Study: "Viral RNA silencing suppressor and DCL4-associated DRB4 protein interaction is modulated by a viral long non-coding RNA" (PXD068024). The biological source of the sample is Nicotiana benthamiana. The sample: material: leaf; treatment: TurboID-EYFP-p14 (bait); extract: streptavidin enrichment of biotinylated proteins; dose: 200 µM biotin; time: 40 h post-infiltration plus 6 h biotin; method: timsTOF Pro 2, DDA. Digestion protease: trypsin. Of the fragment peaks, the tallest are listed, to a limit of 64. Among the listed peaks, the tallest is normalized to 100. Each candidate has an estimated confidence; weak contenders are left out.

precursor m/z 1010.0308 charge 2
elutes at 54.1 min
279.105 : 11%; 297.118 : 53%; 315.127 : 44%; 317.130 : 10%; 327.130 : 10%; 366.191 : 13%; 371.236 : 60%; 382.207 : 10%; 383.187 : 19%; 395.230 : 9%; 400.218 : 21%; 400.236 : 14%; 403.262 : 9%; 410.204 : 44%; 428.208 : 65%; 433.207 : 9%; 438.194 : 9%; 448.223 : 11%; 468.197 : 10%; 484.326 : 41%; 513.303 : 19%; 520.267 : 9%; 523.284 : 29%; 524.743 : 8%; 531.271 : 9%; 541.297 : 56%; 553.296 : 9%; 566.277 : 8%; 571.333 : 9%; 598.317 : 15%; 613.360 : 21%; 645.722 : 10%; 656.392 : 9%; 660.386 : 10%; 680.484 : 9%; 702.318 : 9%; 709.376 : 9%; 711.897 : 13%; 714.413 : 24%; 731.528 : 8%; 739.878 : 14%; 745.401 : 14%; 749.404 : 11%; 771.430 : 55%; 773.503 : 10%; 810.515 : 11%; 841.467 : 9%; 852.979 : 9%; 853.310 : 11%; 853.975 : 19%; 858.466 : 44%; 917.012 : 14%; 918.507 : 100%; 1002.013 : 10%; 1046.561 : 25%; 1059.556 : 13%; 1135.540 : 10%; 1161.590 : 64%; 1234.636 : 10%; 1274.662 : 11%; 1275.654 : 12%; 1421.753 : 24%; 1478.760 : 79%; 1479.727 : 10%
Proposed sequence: EGQIIGFLDQFGTELPVR, 0.99
Formula: C92H143N23O28 | Calculated mass: 2018.0473 Da | Matched intensity: 70% | Bonds covered: 14 of 17 | Residues whose order the peaks leave open: E1-G2, P16-R18
Assigned peaks: 297.118 = b3-H2O, 315.127 = b3, 371.236 = y3, 400.218 = a4, 410.204 = b4-H2O, 428.208 = b4, 433.207 = internal GFLD, 484.326 = y4, 513.303 = a5, 523.284 = b5-H2O, 541.297 = b5, 598.317 = b6, 613.360 = y5, 714.413 = y6, 739.878 = y13++, 745.401 = b7, 771.430 = y7, 852.979 = y15++, 858.466 = b8, 917.012 = y16++, 918.507 = y8, 1046.561 = y9, 1161.590 = y10, 1274.662 = y11, 1421.753 = y12, 1478.760 = y13